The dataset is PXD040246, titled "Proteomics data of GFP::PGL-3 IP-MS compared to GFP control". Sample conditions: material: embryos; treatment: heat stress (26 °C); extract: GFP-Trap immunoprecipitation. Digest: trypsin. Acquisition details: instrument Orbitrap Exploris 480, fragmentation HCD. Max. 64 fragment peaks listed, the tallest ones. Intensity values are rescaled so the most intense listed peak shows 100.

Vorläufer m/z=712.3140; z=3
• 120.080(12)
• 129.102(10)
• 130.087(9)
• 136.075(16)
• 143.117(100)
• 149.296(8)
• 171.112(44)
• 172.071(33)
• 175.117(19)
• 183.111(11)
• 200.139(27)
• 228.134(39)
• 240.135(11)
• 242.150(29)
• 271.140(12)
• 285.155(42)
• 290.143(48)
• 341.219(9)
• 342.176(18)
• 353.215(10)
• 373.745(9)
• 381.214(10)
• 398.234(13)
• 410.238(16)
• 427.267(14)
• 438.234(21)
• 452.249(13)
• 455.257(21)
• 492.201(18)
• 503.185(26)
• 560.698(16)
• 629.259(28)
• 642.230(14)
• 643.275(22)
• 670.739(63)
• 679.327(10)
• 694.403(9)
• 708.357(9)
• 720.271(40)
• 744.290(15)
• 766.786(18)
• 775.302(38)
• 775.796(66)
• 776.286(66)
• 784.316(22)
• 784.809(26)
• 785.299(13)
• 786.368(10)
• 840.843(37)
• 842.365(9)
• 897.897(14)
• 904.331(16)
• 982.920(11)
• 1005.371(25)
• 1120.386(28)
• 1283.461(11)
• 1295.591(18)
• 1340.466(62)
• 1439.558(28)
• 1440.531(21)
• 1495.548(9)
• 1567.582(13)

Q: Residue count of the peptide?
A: It contains 19 residues.

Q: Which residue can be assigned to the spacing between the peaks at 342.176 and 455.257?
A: The gap amounts to 113.081; the matching residue is leucine or isoleucine (L/I) at residue mass 113.084.

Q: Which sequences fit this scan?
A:
1. AVGNLIQVGYDTC[Carbamidomethyl]DHSDDR, probability 0.90

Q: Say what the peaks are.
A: 175.117 y1, 290.143 y2, 492.201 y4, 629.259 y5, 744.290 y6, 904.331 y7, 1005.371 y8, 503.185 y8++, 1120.386 y9, 560.698 y9++, 1283.461 y10, 642.230 y10++, 1340.466 y11, 670.739 y11++, 1439.558 y12, 720.271 y12++, 1567.582 y13, 784.316 y13++, 840.843 y14++, 982.920 y17++, 171.112 b2, 228.134 b3, 342.176 b4, 455.257 b5, 775.302 y13-H2O++, 775.796 y13-NH3++, 438.234 b5-NH3, 143.117 a2, 200.139 a3, 427.267 a5, 172.071 internal GN, 242.150 internal IQ, 271.140 internal VGN, 285.155 internal GNL, 341.219 internal NLI, 136.075 immonium Y

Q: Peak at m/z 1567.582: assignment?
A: The peak at m/z 1567.582 is assigned to y13, which represents the last 13 residues (QVGYDTCDHSDDR), charge 1+.

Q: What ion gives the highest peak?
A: The m/z 143.117 peak is a2, meaning the first 2 residues (AV), charge 1+, minus CO.

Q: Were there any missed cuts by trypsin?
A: There are none.

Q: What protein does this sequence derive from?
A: Vinculin (deb-1, P19826), residues 129 to 147.